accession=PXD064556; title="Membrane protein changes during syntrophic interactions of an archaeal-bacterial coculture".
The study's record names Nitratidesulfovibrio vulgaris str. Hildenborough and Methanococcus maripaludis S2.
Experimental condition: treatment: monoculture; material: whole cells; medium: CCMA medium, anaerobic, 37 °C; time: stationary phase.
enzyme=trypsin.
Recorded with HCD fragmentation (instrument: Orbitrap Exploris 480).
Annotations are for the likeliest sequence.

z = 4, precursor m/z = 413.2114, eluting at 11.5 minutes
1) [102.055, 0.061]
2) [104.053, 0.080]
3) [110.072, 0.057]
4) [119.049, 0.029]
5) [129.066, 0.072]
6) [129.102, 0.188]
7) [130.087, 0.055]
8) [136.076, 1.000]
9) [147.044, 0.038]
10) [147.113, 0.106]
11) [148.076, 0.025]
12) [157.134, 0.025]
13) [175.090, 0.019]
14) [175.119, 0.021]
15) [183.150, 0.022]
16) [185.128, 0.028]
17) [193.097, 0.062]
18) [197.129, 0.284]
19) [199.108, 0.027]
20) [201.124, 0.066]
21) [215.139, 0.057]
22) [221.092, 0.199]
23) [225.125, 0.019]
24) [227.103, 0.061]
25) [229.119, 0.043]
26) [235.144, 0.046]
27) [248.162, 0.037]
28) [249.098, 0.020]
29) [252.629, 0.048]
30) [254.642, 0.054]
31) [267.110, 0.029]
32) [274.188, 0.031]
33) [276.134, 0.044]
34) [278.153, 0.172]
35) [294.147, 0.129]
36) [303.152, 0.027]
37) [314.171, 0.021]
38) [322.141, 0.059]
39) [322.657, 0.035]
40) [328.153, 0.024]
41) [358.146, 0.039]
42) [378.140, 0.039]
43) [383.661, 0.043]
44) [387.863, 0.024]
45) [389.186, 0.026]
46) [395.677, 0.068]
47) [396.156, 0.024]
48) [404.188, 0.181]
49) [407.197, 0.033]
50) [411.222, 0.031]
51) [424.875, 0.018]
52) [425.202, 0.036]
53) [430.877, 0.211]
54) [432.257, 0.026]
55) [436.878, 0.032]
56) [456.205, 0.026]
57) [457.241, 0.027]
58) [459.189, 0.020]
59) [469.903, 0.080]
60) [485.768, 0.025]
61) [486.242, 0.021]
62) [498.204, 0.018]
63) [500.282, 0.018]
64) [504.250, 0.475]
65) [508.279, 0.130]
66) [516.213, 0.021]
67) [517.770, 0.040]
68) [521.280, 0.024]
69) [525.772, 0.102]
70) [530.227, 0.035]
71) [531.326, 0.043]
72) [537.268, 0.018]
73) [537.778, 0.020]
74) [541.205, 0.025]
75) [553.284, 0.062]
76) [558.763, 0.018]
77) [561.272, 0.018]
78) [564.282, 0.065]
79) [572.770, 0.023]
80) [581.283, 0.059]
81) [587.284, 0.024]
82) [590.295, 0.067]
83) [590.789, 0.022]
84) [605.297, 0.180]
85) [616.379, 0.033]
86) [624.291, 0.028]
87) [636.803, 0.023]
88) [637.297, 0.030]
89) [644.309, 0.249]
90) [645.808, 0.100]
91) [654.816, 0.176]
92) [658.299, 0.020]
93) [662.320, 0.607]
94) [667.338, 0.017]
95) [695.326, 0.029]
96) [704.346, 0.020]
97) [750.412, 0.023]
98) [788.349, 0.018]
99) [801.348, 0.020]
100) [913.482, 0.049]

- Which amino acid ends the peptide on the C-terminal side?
  K, that is, lysine.

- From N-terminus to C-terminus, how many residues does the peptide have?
  Length: 13 residues.

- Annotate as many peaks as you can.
  102.055 = a1 | 110.072 = immonium H | 129.102 = y1-H2O | 130.087 = y1-NH3 | 136.076 = immonium Y | 147.113 = y1 | 215.139 = a2 | 225.125 = b2-H2O | 248.162 = y2 | 254.642 = y4^2+ | 411.222 = y3 | 436.878 = y10^3+ | 457.241 = y7^2+ | 469.903 = y11^3+ | 508.279 = y4 | 525.772 = y8^2+ | 581.283 = y9-H2O^2+ | 590.295 = y9^2+ | 645.808 = y10-H2O^2+ | 654.816 = y10^2+ | 704.346 = y11^2+ | 750.412 = y6 | 913.482 = y7

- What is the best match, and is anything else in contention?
  EIVEEHYNKPYTK [99%]
Another precursor seems to contribute: YGTPEMK (2+, m/z 413.20): 221.092 = b2 | 278.153 = y2 | 322.141 = b3 | 407.197 = y3 | 504.250 = y4 | 605.297 = y5 | 662.320 = y6